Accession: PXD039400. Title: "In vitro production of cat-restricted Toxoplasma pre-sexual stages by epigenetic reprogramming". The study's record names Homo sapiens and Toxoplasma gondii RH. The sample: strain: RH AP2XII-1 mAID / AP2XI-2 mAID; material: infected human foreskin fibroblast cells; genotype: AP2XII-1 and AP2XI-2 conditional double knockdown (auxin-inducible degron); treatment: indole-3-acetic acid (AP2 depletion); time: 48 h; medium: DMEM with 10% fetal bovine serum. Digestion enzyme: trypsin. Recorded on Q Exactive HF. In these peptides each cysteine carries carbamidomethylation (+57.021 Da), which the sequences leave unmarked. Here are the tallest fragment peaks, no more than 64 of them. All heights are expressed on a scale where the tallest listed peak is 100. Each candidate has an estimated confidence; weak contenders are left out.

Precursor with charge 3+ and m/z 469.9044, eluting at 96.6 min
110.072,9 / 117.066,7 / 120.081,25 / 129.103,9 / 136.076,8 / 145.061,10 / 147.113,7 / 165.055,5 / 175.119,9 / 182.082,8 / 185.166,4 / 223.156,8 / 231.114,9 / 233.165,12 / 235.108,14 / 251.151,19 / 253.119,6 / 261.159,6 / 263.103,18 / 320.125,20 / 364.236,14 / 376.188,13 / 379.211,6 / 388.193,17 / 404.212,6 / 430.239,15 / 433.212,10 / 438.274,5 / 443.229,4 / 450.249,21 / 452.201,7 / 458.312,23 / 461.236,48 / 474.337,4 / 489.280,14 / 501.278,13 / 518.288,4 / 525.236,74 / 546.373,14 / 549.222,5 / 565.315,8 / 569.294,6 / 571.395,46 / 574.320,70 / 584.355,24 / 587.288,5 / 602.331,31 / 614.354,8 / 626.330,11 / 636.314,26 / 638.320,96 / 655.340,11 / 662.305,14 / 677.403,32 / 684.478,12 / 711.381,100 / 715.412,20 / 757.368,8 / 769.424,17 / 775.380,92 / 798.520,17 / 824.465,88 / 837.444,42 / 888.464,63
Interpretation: SGDFILHIGSM[Oxidation]SK
Probability correct: 99%
PTMs: oxidation on M11; Elemental formula: C61H98N16O20S; Calculated monoisotopic mass: 1406.6864 Da; Precursor mass error: +3.5 ppm; Matched intensity: 58%; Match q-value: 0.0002; Order not fixed by the main ion series: S1-G2, D3-F4, G9-S12
Ion assignments: H immonium 110.072, a2 117.066, F immonium 120.081, y1-H2O 129.103, b2 145.061, y1 147.113, int(GDF) 320.125, int(ILH) 364.236, int(DFI) 376.188, y7²⁺ 388.193, y4-CH4SO 404.212, int(GDFI) 433.212, y5-CH4SO 461.236, y9²⁺ 501.278, y5 525.236, y6-CH4SO 574.320, y6 638.320, y7-CH4SO 711.381, y7-H2O 757.368, y7 775.380, y8-CH4SO 824.465, y8 888.464